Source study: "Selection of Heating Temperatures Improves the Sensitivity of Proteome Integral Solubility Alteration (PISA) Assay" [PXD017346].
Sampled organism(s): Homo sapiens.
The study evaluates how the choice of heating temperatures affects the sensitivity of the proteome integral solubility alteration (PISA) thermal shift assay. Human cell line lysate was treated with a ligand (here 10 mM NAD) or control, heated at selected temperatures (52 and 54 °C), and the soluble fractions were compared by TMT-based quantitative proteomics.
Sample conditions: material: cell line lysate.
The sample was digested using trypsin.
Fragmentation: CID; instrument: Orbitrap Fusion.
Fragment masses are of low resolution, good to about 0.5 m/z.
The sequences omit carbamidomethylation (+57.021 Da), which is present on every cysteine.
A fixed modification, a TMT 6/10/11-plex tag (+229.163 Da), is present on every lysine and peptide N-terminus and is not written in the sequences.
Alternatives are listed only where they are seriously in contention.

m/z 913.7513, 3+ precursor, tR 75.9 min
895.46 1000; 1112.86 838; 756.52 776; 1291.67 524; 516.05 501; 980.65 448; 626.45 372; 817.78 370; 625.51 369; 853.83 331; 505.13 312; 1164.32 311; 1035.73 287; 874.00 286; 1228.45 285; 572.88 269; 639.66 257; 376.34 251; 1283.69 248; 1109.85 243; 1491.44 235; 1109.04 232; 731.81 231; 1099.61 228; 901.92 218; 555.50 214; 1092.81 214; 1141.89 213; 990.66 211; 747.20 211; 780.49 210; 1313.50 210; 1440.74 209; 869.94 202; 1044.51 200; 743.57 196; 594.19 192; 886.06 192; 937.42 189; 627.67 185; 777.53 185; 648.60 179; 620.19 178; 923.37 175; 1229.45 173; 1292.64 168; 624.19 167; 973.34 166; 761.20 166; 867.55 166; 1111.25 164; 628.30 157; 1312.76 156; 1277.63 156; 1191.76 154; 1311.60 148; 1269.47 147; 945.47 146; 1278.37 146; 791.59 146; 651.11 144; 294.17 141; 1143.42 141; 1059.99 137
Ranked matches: none found
Measured neutral mass: 2738.232 Da